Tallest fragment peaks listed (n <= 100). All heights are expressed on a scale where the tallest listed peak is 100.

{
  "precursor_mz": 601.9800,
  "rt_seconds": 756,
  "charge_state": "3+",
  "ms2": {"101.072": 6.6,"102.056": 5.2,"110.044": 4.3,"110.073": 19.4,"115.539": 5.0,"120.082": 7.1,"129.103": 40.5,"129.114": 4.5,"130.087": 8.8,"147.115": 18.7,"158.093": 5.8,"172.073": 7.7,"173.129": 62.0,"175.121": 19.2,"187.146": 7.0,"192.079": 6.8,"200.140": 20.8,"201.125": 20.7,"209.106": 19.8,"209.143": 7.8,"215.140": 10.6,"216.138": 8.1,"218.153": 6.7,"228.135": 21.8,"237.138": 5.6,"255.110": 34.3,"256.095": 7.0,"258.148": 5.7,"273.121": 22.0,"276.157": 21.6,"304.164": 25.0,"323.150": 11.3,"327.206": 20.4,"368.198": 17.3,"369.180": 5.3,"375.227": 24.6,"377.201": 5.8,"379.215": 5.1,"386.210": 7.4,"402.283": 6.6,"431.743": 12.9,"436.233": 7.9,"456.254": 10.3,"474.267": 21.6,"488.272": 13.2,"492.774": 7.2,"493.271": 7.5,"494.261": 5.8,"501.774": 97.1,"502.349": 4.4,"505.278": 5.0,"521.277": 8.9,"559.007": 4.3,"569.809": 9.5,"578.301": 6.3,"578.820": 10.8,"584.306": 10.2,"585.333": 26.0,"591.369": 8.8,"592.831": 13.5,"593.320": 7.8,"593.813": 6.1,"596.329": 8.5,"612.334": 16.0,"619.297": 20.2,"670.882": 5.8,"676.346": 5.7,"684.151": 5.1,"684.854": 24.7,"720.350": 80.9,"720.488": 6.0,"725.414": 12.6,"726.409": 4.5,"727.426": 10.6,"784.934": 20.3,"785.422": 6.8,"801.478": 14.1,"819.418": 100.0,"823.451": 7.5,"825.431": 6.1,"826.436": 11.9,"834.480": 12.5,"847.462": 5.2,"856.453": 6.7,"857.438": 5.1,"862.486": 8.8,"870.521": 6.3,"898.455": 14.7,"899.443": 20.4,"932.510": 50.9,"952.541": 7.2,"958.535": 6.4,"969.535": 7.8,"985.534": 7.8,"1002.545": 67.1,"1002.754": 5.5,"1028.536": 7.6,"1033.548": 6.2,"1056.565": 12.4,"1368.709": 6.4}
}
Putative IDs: {"AHNIPDFGPDSKHQIK": "90%"}
Mods: none
Precursor error: +6.5 ppm
Bonds covered: 9 of 15
Source protein: Hdr-like menaquinol oxidoreductase iron-sulfur subunit 1 (DEACI_0675, A0A8S0XAK9)
Protein positions: 82-97
Order taken from the database: P5-D6, P9-S11, K12-I15
Assigned peaks: imm Q at 101.072 | imm H at 110.073 | imm F at 120.082 | y(1)-H2O at 129.103 | y(1)-NH3 at 130.087 | y(1) at 147.115 | b(2) at 209.106 | b(3) at 323.150 | y(5)^2+ at 327.206 | b(4) at 436.233 | y(9)^2+ at 505.278 | y(10)-H2O^2+ at 569.809 | y(15)^3+ at 578.301 | y(10)^2+ at 578.820 | y(12)-NH3^2+ at 676.346 | y(12)^2+ at 684.854 | y(8) at 952.541 | y(12) at 1368.709
Probably co-isolated: NGTIVTMNAQR, 2+, precursor 602.81. Ions: b(2) at 172.073 | y(1) at 175.121 | b(3) at 273.121 | b(4) at 386.210 | y(6) at 720.350 | y(7) at 819.418 | y(8) at 932.510

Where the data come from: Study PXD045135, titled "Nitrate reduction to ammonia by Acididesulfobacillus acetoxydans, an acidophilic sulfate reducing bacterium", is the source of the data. The sample is from Acididesulfobacillus acetoxydans. The sample: strain: DSM 29876; material: cells; medium: anoxic basal medium with glycerol and yeast extract; time: mid-exponential phase; treatment: nitrate as electron acceptor (20 mM nitrate). The protein sample was treated with trypsin for digestion. Instrument: Orbitrap Exploris 480 (fragmentation by HCD).